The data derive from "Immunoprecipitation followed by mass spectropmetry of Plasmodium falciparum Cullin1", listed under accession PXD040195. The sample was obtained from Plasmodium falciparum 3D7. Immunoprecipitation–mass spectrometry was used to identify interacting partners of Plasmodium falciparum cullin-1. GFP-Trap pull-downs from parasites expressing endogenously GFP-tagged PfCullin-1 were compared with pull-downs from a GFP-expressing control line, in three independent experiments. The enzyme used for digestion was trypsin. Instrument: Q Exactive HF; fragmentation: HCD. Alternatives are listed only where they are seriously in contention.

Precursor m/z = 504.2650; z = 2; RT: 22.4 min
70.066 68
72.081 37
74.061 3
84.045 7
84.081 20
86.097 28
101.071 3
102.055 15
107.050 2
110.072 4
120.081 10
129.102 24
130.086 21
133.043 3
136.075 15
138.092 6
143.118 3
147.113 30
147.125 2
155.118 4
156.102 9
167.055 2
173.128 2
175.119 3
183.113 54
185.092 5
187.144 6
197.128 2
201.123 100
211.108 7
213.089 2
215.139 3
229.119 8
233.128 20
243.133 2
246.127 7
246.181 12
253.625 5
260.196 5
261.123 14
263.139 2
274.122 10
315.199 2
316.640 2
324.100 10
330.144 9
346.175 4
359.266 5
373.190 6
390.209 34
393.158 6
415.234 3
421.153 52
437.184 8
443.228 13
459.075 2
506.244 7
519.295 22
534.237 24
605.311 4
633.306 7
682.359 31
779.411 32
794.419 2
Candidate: EVPYC[Carbamidomethyl]IVK
Estimated probability: 0.99
PTMs: carbamidomethylation on C5 | Theoretical neutral mass: 1006.5158 Da | Precursor mass error: -0.3 ppm | Intensity explained: 78% | Backbone bonds with an ion: 6 of 7 | Measured neutral mass: 1006.515 Da | Residues whose order the peaks leave open: E1-V2
Peak labels: 201.123 [a2], 70.066 [imm(P)], 421.153 [int PYC[Carbamidomethyl]], 72.081 [imm(V)], 390.209 [y6²⁺], 779.411 [y6], 682.359 [y5], 147.113 [y1], 86.097 [imm(L/I)], 534.237 [int PYC[Carbamidomethyl]I], 129.102 [y1-H2O], 519.295 [y4], 130.086 [y1-NH3], 84.081 [imm(K-NH3)], 233.128 [int PY-CO], 136.075 [imm(Y)], 102.055 [a1], 261.123 [int PY], 246.181 [y2], 274.122 [int C[Carbamidomethyl]I], 324.100 [int YC[Carbamidomethyl]], 437.184 [int YC[Carbamidomethyl]I], 229.119 [b2], 84.045 [imm(E-H2O)], 211.108 [b2-H2O], 633.306 [int PYC[Carbamidomethyl]IV], 246.127 [int C[Carbamidomethyl]I-CO], 373.190 [int C[Carbamidomethyl]IV], 359.266 [y3], 133.043 [imm(C(cam))], 197.128 [int VP]